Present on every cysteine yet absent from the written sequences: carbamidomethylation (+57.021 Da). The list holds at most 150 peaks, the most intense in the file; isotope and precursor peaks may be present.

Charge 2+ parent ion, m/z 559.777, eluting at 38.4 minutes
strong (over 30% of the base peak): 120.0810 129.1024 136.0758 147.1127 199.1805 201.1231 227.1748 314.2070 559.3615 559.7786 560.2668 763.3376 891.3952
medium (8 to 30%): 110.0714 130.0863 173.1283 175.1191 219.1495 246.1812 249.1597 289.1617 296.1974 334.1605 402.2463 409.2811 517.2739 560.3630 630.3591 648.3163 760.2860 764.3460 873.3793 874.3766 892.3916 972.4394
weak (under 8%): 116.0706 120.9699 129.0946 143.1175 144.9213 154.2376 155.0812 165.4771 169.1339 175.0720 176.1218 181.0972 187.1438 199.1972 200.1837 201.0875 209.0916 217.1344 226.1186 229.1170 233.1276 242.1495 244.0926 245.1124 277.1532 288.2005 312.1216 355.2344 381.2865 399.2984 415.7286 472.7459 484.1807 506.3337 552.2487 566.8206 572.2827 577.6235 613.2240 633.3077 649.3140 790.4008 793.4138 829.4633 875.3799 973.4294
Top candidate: LLQDMDINR isolated at M+1
Match confidence: 90%
PTMs: none
Molecular formula: C46H80N14O16S
Explained intensity: 34%
Neutral mass: 1117.539 Da (M+1 peak)
Residues the ladder does not order: none
Ion assignments: y1 (175.12); y1 isotope (176.12); a2 (199.18); a2 isotope (200.18); b2 (227.17); y2 (289.16); b3 (355.23); y3 (402.25); y4 (517.27); y5 (648.32); y5 isotope (649.31); y6 (763.34); y6 isotope (764.35); y7-NH3 (874.38); y7-NH3 isotope (875.38); y7 (891.40); y7 isotope (892.39)

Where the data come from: The sample analysed here came from Homo sapiens. Digestion was done with trypsin. Fragmented by HCD.